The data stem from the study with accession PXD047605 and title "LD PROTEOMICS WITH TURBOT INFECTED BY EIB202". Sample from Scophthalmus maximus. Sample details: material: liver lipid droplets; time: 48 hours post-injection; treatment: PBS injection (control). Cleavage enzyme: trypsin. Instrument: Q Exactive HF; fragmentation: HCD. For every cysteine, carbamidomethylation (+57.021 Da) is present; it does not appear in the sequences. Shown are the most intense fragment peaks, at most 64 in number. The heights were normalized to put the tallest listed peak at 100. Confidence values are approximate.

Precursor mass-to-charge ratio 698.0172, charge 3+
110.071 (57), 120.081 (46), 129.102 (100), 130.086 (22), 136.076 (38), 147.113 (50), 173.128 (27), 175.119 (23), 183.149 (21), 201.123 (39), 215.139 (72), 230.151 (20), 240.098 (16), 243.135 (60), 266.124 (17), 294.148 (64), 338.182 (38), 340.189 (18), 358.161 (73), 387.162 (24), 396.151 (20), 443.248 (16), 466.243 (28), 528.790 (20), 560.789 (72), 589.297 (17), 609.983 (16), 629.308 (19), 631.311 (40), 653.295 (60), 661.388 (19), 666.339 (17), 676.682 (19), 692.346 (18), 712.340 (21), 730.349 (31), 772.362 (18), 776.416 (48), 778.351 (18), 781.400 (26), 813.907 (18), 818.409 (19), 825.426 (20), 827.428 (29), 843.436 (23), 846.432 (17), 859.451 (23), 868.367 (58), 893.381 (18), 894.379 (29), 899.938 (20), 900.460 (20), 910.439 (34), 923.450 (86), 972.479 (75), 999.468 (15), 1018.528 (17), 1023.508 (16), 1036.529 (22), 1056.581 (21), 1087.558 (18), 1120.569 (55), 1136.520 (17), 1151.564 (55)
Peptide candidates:
- SLHQYTLEPLEKPFDM[Oxidation]K | 99%
Mods: oxidation on M16
Theoretical neutral mass: 2091.0347 Da
Mass error: -2.3 ppm
Bond coverage: 12 of 16
Stretches of unproven order: S1-L2, E11-K12, P13-D15
What each peak is:
  110.071 immonium H
  120.081 immonium F
  129.102 y1-H2O
  130.086 y1-NH3
  136.076 immonium Y
  147.113 y1
  173.128 a2
  201.123 b2
  215.139 int TL
  230.151 y2-CH4SO
  243.135 int LE
  266.124 int HQ
  294.148 y2
  338.182 b3
  340.189 int LEP
  466.243 b4
  528.790 y9-CH4SO(2+)
  560.789 y9(2+)
  589.297 y5-CH4SO
  629.308 b5
  631.311 y15(3+)
  653.295 y5
  676.682 prec-CH4SO(3+)
  692.346 prec-NH3(3+)
  712.340 b6-H2O
  730.349 b6
  813.907 y13(2+)
  825.426 b7-H2O
  843.436 b7
  846.432 y7-CH4SO
  910.439 y7
  972.479 b8
  1023.508 y8
  1120.569 y9